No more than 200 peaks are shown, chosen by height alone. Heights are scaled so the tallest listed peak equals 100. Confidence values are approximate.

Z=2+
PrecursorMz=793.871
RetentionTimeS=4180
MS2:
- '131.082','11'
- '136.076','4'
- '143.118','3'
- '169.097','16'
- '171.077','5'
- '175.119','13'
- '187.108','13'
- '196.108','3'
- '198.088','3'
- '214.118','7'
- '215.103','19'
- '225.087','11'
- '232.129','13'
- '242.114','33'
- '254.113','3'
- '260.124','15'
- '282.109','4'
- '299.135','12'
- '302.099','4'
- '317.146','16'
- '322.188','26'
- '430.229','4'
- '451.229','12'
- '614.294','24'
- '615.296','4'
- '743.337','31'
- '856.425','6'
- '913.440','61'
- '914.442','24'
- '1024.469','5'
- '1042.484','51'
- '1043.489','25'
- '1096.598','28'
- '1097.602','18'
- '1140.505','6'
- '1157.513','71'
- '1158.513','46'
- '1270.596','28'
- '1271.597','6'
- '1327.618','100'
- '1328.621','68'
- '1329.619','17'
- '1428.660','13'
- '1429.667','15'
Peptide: [Carbamidomethyl]-TTGLDEGLEYEFR (prob. 75%)
Neutral mass: 1585.727 Da
Fragment ions: 175.119 = y1 | 322.188 = y2 | 451.229 = y3 | 614.294 = y4 | 743.337 = y5 | 856.425 = y6 | 913.440 = y7 | 1042.484 = y8 | 1157.513 = y9 | 1270.596 = y10 | 1327.618 = y11 | 1428.660 = y12 | 260.124 = b2 | 317.146 = b3 | 430.229 = b4 | 1024.469 = y8-H2O | 242.114 = b2-H2O | 299.135 = b3-H2O | 131.082 = a1 | 232.129 = a2 | 302.099 = internal DEG | 136.076 = imm. Y | 615.296 = y4 isotope | 914.442 = y7 isotope | 1043.489 = y8 isotope | 1158.513 = y9 isotope | 1271.597 = y10 isotope | 1328.621 = y11 isotope | 1329.619 = y11 2nd isotope | 1429.667 = y12 isotope

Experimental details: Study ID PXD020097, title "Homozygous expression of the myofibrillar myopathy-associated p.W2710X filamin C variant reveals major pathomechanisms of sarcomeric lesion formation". Sample source (organism): Mus musculus. Sample conditions: material: soleus muscle fiber sarcoplasm, laser-microdissected; extract: tryptic digest. The peptides come from proteins digested with trypsin. Analysis was carried out on Q Exactive.